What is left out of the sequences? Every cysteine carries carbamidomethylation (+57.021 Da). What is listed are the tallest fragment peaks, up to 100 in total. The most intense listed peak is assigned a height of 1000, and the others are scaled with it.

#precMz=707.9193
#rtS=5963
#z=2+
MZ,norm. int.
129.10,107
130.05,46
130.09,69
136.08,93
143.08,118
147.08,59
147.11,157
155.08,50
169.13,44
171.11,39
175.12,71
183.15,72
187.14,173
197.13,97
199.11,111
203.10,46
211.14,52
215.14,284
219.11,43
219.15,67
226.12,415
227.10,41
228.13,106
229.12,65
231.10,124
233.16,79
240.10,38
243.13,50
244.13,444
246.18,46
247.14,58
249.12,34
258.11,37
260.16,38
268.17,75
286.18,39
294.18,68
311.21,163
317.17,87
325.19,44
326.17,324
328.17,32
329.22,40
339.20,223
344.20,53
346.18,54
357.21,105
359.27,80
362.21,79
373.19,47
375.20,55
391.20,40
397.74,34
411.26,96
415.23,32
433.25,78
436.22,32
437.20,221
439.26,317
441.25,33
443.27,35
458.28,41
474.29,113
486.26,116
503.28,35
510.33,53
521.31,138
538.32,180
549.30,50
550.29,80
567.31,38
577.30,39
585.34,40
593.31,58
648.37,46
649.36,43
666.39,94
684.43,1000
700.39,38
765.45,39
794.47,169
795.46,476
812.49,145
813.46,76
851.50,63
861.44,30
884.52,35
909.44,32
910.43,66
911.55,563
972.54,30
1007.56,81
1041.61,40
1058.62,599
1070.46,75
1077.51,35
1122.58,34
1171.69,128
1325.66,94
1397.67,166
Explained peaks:
- y1, 147.11
- y2, 246.18
- y3, 359.27
- y4, 474.29
- y6, 684.43
- y7, 812.49
- y8, 911.55
- y9, 1058.62
- b2, 143.08
- b3, 244.13
- b4, 357.21
- y1-H2O, 129.10
- y1-NH3, 130.09
- y7-H2O, 794.47
- y7-NH3, 795.46
- y7-H2O^2, 397.74
- y9-NH3, 1041.61
- b3-H2O, 226.12
- b4-H2O, 339.20
- b6-H2O, 585.34
- a4, 329.22
- int PL-CO, 183.15
- int TL-CO, 187.14
- int TL-H2O, 197.13
- int PL, 211.14
- int TL, 215.14
- int FV-CO, 219.15
- int VQ, 228.13
- int LD, 229.12
- int FV, 247.14
- int ATL-H2O, 268.17
- int ATL, 286.18
- int VQP, 325.19
- int PLD, 326.17
- int TLF-H2O, 344.20
- int TLF, 362.21
- int FVQ, 375.20
- int PLDL, 439.26
- int PLDLV, 538.32
Sequence: AATLFVQPLDLVK, probability 99%
Mods: none
Elemental formula: C67H111N15O18
Monoisotopic mass: 1413.8232 Da
Matched intensity: 65%
Observed mass: 1413.824 Da
Termini: one end was not made by the enzyme
Order taken from the database: P8-L9

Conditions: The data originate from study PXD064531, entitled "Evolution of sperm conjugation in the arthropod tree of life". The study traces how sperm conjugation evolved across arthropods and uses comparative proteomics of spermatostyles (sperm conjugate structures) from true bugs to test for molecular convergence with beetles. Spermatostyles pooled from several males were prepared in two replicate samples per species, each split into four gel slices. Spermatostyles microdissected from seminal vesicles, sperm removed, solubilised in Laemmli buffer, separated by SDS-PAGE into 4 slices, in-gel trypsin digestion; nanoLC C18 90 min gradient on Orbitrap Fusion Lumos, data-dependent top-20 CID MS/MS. Conditions of this sample: organism: Cuerna striata; material: spermatostyles (pooled from several males); extract: SDS-PAGE gel slice, in-gel tryptic digest; fraction: gel slice 4. The protein sample was treated with trypsin for digestion. The experiment used Orbitrap Fusion Lumos as its mass spectrometer.